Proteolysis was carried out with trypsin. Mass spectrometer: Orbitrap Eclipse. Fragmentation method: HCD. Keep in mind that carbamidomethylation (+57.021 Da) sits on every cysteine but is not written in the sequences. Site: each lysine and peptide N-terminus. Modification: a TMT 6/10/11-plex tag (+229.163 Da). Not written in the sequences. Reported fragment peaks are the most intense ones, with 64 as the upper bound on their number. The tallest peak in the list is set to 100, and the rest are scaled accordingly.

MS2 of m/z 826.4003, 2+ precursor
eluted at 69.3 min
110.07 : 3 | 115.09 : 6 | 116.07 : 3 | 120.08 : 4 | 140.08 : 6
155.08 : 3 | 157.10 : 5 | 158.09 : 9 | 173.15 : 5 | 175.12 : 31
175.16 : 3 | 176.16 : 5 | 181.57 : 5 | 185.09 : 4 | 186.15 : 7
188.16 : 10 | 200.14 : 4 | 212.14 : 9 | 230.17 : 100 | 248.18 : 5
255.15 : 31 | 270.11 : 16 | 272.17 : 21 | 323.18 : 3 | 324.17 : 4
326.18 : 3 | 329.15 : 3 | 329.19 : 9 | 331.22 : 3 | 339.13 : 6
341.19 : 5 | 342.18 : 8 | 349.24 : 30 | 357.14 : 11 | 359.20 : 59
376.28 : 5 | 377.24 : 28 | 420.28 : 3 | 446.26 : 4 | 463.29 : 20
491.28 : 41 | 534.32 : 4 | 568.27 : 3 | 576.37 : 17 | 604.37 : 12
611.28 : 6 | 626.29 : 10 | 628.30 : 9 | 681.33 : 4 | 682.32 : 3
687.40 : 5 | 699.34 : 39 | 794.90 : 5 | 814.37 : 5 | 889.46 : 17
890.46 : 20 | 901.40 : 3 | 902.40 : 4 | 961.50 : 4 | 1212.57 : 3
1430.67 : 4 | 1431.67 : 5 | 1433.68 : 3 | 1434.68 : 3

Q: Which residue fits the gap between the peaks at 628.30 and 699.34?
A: The gap is 71.04, which matches alanine (A), residue mass 71.04.

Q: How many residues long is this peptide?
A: Peptide length = 13 residues.

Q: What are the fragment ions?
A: 175.12 is y1 +R, 272.17 is y2 +P, 359.20 is y3 +S, 628.30 is y6 +PGD, 699.34 is y7 +A, 814.37 is y8 +D, 901.40 is y9 +S, 377.24 is b1 +F, 491.28 is b2 +N, 604.37 is b3 +L, 158.09 is y1-NH3, 255.15 is y2-NH3, 341.19 is y3-H2O, 342.18 is y3-NH3, 611.28 is y6-NH3, 681.33 is y7-H2O, 682.32 is y7-NH3, 687.40 is b4-CH4SO, 889.46 is b6-CH4SO, 349.24 is a1, 463.29 is a2, 576.37 is a3, 155.08 is int(PG), 157.10 is int(SP-CO), 185.09 is int(SP), 270.11 is int(PGD), 357.14 is int(PGDS), 120.08 is F immonium, 230.17 is tag ion, 902.40 is y9 isotope

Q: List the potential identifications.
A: {"FNLM[Oxidation]SDAPGDSPR": "near certain"}

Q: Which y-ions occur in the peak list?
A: y1, y2, y3, y6, y7, y8 and y9.